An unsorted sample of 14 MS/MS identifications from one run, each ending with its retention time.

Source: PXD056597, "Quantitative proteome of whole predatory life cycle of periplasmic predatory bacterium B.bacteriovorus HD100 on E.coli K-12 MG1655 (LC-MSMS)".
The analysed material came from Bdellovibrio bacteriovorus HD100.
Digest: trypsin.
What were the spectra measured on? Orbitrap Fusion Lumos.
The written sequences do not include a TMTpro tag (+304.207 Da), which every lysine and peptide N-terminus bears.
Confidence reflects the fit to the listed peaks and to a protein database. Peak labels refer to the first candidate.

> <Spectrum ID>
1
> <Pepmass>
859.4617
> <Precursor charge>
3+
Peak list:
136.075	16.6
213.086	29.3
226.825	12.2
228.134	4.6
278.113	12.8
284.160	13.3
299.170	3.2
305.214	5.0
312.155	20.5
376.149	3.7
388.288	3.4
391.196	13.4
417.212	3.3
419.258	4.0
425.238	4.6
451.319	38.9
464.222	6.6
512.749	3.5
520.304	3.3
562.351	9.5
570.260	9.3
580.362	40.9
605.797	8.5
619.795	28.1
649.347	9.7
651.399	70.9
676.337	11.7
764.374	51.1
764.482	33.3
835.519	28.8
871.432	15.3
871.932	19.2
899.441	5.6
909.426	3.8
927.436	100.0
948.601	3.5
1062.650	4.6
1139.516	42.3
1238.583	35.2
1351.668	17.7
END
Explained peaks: imm. Y = 136.08, int PD = 213.09, int NL = 228.13, int YN = 278.11, int NLA = 299.17, cleaved tag = 305.21, int PDV = 312.16, int DYP = 376.15, int IYN = 391.20, b1 = 419.26, int PDVI = 425.24, y1 = 451.32, b2 = 520.30, y2-H2O = 562.35, y2 = 580.36, b3 = 649.35, y3 = 651.40, b4 = 764.37, y4 = 764.48, y5 = 835.52, a5 = 899.44, b5-H2O = 909.43, b5 = 927.44, y6 = 948.60, y7 = 1062.65, b7 = 1139.52, b8 = 1238.58, b9 = 1351.67
Likeliest peptide: NTEDYPDVIYNLAIAEK (0.99)
RT: 86.6 min

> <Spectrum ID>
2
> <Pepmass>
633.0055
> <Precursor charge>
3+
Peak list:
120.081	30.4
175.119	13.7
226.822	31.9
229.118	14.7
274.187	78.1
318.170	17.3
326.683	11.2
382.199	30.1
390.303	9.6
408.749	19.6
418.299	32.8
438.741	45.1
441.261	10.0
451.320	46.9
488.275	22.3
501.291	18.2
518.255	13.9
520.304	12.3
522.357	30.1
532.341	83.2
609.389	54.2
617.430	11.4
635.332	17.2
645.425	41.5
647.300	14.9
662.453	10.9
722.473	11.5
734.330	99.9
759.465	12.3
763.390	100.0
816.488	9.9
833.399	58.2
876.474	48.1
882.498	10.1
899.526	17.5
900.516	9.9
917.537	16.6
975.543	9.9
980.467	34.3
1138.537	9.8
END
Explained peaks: imm. F = 120.08, y1 = 175.12, y2 = 274.19, a1 = 390.30, b1 = 418.30, y4 = 518.26, b2 = 532.34, a3 = 617.43, b3 = 645.43, y5 = 647.30, y6 = 734.33, b4 = 759.47, b5 = 816.49, y7 = 833.40, b6-H2O = 899.53, b6-NH3 = 900.52, b6 = 917.54, y8 = 980.47, y10 = 1138.54
Likeliest peptide: INLNGTFVSEEDVR (0.99)
RT: 71.8 min

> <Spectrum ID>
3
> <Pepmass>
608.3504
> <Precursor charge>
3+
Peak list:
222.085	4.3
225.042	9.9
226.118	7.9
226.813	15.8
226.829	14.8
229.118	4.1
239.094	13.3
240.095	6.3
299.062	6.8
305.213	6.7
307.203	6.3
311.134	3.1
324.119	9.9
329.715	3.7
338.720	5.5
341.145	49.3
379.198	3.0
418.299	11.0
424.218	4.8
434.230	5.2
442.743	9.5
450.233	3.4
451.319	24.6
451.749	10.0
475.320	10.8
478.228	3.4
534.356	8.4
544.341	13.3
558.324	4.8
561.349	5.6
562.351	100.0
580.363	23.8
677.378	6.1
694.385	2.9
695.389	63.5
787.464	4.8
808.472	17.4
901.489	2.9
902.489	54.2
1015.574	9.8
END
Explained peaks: int PQ = 226.12, int DL = 229.12, cleaved tag = 305.21, int PQD = 341.15, b1 = 418.30, y1 = 451.32, b2 = 475.32, a3 = 534.36, b3-H2O = 544.34, b3 = 562.35, y2 = 580.36, y3-H2O = 677.38, y3 = 695.39, b5 = 787.46, y4 = 808.47, b6 = 902.49, b7 = 1015.57
Likeliest peptide: LGSPQDLIDEK (0.99)
RT: 72.2 min

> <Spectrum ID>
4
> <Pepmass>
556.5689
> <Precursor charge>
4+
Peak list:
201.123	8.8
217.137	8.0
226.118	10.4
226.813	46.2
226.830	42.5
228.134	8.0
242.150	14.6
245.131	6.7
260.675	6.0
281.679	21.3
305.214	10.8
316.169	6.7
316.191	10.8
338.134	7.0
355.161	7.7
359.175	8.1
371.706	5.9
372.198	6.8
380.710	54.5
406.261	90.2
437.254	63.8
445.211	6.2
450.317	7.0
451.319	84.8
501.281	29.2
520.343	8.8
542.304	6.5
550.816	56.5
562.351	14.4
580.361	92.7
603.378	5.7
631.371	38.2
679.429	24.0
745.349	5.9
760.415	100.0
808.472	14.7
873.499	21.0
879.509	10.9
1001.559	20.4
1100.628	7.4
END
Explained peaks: int MI-CO = 217.14, int PQ = 226.12, int QV = 228.13, int LQ = 242.15, int MI = 245.13, y2-H2O 2+ = 281.68, cleaved tag = 305.21, int MIA = 316.17, int PQE = 355.16, int QVM = 359.18, b1 = 406.26, int MIAE = 445.21, y1 = 451.32, y2-H2O = 562.35, y2 = 580.36, a3 = 603.38, b3 = 631.37, y3 = 679.43, b4 = 760.42, y4 = 808.47, b5 = 873.50, y5 = 879.51, b6 = 1001.56, b7 = 1100.63
Likeliest peptide: TPQELQVMIAEVEK (0.99)
RT: 87.4 min

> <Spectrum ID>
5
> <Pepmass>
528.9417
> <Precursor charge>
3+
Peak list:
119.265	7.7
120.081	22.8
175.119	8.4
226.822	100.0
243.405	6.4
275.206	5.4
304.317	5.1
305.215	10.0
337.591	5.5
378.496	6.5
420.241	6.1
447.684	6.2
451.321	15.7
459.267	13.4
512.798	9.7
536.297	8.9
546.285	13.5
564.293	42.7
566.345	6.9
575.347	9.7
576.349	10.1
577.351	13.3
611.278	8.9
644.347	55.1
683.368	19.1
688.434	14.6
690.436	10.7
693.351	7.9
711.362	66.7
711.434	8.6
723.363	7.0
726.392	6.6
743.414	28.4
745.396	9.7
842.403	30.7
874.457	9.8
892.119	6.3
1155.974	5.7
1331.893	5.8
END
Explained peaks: imm. F = 120.08, y1 = 175.12, cleaved tag = 305.22, b1 = 420.24, y4 = 459.27, a3 = 536.30, b3-H2O = 546.29, b3 = 564.29, y6 = 644.35, a4 = 683.37, b4-H2O = 693.35, b4 = 711.36, y7-NH3 = 726.39, y7 = 743.41, b5 = 842.40, y8 = 874.46
Likeliest peptide: DGSFMVNANGLR (0.99)
RT: 62.6 min

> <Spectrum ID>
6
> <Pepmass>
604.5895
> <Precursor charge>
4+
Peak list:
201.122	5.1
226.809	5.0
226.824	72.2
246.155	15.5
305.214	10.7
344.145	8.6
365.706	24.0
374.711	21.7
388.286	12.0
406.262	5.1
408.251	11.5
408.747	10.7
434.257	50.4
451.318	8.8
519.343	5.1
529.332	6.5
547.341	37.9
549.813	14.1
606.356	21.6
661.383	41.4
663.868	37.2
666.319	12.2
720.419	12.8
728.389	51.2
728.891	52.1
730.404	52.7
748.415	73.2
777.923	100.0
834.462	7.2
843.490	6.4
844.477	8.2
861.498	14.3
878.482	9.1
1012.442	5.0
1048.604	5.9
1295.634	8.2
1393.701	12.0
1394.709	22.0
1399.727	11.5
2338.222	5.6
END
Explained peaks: int SI = 201.12, y2 = 246.16, cleaved tag = 305.21, int VED = 344.15, a1 = 406.26, b1 = 434.26, a2 = 519.34, b2-H2O = 529.33, b2 = 547.34, y6 2+ = 549.81, y7 2+ = 606.36, b3 = 661.38, y8 2+ = 663.87, y5 = 666.32, a4 = 720.42, y9 2+ = 728.39, y9 2+ M+1 = 728.89, b4-H2O = 730.40, b4 = 748.42, y10 2+ = 777.92, y11 2+ = 834.46, b5-H2O = 843.49, b5-NH3 = 844.48, b5 = 861.50
Likeliest peptide: ELNSIVEDLKYQEAR (0.99)
RT: 82.6 min

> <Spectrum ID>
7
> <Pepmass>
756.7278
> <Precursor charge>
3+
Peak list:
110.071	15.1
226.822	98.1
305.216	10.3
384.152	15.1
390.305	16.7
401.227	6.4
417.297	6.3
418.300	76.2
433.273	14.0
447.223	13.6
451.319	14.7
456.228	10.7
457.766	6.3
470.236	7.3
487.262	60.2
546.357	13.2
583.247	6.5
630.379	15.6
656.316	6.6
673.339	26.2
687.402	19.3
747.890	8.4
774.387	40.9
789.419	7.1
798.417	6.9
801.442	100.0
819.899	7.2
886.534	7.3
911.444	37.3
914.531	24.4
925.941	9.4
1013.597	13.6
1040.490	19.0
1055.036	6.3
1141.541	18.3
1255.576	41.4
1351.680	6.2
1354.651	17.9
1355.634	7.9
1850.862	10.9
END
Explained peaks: imm. H = 110.07, cleaved tag = 305.22, int PDGN = 384.15, a1 = 390.31, b1 = 418.30, y7-H2O 2+ = 447.22, y7 2+ = 456.23, y4-NH3 = 470.24, y4 = 487.26, b3 = 630.38, y5-NH3 = 656.32, y5 = 673.34, b4 = 687.40, b11 2+ = 747.89, y6 = 774.39, b12-H2O 2+ = 789.42, b12 2+ = 798.42, b5 = 801.44, y14 2+ = 819.90, a6 = 886.53, y7 = 911.44, b6 = 914.53, y16 2+ = 925.94, b7 = 1013.60, y8 = 1040.49, y9 = 1141.54, y10 = 1255.58, y11 = 1354.65, y16 = 1850.86
Likeliest peptide: IPDGNIVNTEHTWPQSR (0.99)
RT: 63.0 min

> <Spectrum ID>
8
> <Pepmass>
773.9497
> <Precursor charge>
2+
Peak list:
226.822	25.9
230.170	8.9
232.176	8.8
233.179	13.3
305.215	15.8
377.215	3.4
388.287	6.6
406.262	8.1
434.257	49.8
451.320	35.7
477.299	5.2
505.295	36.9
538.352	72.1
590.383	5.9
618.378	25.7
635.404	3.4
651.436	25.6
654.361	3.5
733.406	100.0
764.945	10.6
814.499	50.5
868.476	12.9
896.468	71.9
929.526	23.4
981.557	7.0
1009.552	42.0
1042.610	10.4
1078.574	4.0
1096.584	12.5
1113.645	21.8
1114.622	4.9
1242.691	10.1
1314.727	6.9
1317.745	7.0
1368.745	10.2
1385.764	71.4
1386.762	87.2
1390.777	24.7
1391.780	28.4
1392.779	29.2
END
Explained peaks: cleaved tag = 305.22, a1 = 406.26, b1 = 434.26, y1 = 451.32, a2 = 477.30, b2 = 505.30, y2 = 538.35, a3 = 590.38, b3 = 618.38, y3 = 651.44, b4 = 733.41, precursor-H2O 2+ = 764.95, y4 = 814.50, a5 = 868.48, b5 = 896.47, y5 = 929.53, a6 = 981.56, b6 = 1009.55, y6 = 1042.61, b7-H2O = 1078.57, b7 = 1096.58, y7 = 1113.65
Likeliest peptide: EALDYISK (0.99)
RT: 66.1 min

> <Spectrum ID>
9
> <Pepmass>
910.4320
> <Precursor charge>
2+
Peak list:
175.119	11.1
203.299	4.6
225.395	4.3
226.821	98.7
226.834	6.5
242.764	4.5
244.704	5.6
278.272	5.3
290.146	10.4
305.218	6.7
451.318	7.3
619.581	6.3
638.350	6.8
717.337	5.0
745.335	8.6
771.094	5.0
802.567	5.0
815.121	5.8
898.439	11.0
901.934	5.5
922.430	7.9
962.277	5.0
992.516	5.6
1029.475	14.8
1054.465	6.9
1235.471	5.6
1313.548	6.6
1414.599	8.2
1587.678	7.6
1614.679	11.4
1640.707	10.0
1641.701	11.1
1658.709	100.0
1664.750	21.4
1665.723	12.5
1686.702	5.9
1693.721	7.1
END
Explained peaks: y1 = 175.12, y2 = 290.15, b3 = 638.35, b5 = 898.44, y8 = 922.43, b6 = 1029.48, y11 = 1313.55, y12 = 1414.60
Likeliest peptide: TTMMEMVTATEDR (0.99)
RT: 72.4 min

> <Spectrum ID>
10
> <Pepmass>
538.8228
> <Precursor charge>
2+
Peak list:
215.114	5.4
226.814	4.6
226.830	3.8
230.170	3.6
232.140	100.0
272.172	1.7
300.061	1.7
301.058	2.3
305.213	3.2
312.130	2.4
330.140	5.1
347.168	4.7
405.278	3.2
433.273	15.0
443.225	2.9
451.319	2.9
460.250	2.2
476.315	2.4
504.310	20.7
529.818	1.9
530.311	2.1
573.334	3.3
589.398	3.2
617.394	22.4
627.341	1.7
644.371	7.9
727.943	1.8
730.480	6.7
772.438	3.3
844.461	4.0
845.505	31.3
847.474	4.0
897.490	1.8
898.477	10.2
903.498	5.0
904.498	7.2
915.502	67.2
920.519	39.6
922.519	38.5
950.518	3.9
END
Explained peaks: y2-NH3 = 215.11, y2 = 232.14, cleaved tag = 305.21, y3-NH3 = 330.14, y3 = 347.17, a1 = 405.28, b1 = 433.27, y4-NH3 = 443.23, y4 = 460.25, a2 = 476.32, b2 = 504.31, precursor-H2O 2+ = 529.82, precursor-NH3 2+ = 530.31, y5 = 573.33, a3 = 589.40, b3 = 617.39, y6-NH3 = 627.34, y6 = 644.37, b4 = 730.48, b5 = 845.51
Likeliest peptide: QALLDGR (0.99)
RT: 46.9 min

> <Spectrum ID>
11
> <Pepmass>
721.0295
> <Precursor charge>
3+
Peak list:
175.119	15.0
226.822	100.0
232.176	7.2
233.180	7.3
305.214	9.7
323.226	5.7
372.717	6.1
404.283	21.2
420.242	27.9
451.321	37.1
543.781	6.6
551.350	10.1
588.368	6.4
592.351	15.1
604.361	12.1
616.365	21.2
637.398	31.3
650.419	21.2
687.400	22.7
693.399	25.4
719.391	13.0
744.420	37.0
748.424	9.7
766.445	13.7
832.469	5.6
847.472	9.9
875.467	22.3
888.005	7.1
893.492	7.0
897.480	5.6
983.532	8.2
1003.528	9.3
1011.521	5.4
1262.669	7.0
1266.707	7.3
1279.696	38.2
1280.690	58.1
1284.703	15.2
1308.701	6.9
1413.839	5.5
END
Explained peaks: cleaved tag = 305.21, b1 = 420.24, y1 = 451.32, a3 = 588.37, b3 = 616.37, y2 = 637.40, b4 = 687.40, b5 = 744.42, y3-H2O = 748.42, y3 = 766.45, a6 = 847.47, b6 = 875.47, y4 = 897.48, b7 = 1003.53, y5 = 1011.52
Likeliest peptide: DPVAGMQM[Oxidation]NMEWK (0.98)
RT: 71.8 min

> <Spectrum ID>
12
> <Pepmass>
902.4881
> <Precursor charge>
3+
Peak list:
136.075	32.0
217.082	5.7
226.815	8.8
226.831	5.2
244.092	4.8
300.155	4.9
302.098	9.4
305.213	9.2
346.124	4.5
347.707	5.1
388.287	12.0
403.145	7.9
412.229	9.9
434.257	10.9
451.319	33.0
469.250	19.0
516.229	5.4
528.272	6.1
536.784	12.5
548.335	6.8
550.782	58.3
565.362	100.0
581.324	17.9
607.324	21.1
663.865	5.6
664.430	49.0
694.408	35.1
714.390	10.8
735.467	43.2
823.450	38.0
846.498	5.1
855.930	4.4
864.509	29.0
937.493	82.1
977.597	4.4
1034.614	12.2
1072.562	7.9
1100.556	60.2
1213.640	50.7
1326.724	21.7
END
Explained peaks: imm. Y = 136.08, int TD = 217.08, int EN = 244.09, int EGL = 300.16, int DEG = 302.10, cleaved tag = 305.21, int TDE = 346.12, int TDEG = 403.15, b1 = 434.26, y1 = 451.32, y2-NH3 = 548.34, y2 = 565.36, b2 = 581.32, y3 = 664.43, b3 = 694.41, y4 = 735.47, b4 = 823.45, y5-H2O = 846.50, y5 = 864.51, b5 = 937.49, y6 = 977.60, y7 = 1034.61, a6 = 1072.56, b6 = 1100.56, b7 = 1213.64, b8 = 1326.72
Likeliest peptide: EFLENYLLTDEGLEAVNK (0.99)
RT: 88.2 min

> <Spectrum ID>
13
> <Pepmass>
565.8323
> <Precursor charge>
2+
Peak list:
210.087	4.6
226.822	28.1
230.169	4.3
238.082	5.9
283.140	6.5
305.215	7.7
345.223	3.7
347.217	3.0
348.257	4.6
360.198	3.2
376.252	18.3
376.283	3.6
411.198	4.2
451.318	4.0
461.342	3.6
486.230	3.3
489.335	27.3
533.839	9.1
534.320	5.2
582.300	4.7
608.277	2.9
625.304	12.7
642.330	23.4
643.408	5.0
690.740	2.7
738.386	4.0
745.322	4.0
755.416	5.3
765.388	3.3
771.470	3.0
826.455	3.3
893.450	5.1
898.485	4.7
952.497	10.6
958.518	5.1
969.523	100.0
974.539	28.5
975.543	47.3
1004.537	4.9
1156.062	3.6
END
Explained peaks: int PGQ = 283.14, cleaved tag = 305.22, a1 = 348.26, y3 = 360.20, b1 = 376.25, int PGQQ = 411.20, a2 = 461.34, b2 = 489.34, y6-NH3 = 625.30, y6 = 642.33, b4 = 643.41, y7-NH3 = 738.39, y7 = 755.42, b5 = 771.47
Likeliest peptide: ALPGQQGR (0.98)
RT: 36.8 min

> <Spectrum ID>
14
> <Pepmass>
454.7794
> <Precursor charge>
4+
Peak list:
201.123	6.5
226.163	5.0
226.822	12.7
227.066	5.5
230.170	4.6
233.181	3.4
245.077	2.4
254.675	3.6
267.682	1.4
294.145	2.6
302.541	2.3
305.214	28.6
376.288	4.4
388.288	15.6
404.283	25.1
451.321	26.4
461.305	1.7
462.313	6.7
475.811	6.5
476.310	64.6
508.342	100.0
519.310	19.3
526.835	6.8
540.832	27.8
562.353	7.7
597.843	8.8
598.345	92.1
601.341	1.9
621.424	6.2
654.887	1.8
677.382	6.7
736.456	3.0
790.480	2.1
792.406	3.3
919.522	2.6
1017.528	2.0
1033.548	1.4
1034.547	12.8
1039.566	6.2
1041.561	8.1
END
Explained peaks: y1 2+ = 226.16, int ED-H2O = 227.07, int ED = 245.08, y2 2+ = 254.68, cleaved tag = 305.21, a1 = 376.29, b1 = 404.28, y1 = 451.32, b3 2+ = 476.31, y2 = 508.34, b2 = 519.31, b4 2+ = 540.83, int KE = 562.35, b5 2+ = 598.35, y3 = 621.42, b6 2+ = 654.89, int DKE = 677.38, y4 = 736.46, int DKED = 792.41
Likeliest peptide: VDKEDLGK (0.99)
RT: 52.7 min